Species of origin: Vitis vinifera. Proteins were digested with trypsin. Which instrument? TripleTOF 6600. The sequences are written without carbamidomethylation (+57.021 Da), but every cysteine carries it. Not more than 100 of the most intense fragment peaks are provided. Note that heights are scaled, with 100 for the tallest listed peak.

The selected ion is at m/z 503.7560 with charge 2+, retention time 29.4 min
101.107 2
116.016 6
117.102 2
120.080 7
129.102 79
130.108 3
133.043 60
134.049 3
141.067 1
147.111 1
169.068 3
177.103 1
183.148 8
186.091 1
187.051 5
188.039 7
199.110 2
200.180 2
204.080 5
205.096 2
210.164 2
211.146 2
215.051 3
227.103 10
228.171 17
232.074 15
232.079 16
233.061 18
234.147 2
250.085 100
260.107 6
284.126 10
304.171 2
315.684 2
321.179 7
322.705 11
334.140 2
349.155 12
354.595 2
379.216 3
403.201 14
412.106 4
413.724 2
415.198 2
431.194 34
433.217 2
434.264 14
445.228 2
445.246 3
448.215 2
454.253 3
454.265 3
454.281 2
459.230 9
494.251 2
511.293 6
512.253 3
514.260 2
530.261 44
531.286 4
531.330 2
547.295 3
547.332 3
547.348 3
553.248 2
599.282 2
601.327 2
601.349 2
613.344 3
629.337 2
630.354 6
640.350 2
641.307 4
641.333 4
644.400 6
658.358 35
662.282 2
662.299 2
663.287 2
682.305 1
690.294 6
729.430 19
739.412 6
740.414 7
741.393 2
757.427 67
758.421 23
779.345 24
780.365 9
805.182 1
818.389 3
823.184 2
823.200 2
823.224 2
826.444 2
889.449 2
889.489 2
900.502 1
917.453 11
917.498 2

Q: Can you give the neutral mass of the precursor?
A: The calculation (m/z − 1.00728) × 2 returns 1005.497 Da.

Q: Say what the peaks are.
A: 101.11 (a1), 120.08 (imm. F), 133.04 (imm. C(cam)), 134.05 (imm. C(cam) 13C), 200.18 (a2), 210.16 (b2-18), 211.15 (b2-17), 228.17 (b2), 232.07 (y2-18), 250.09 (y2), 284.13 (PEG internal), 304.17 (GFV internal), 334.14 (EGF internal), 349.16 (y3), 379.22 (b7^2), 431.19 (PEGF internal), 454.27 (b4), 459.23 (b8^2), 494.25 (b5-17), 511.29 (b5), 530.26 (PEGFV internal), 553.25 (y5), 630.35 (a6), 640.35 (b6-18), 641.33 (b6-17), 658.36 (b6), 682.31 (y6), 690.29 (PEGFVC internal), 729.43 (a7), 739.41 (b7-18), 740.41 (b7-17), 757.43 (b7), 758.42 (b7 13C), 779.35 (y7), 917.45 (b8)

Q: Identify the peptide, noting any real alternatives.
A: KVPEGFVCA (firm)

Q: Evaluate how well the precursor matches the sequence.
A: The m/z calculates to 503.7550, so the error is +2.1 ppm.

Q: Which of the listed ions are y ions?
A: y2, y3, y5, y6 and y7.

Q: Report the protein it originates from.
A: Bifunctional inhibitor/plant lipid transfer protein/seed storage helical domain-containing protein (VitviT2T_023487, A0ABY9DDR4), residues 146 to 154; the same sequence is also encoded elsewhere (other genes: 2).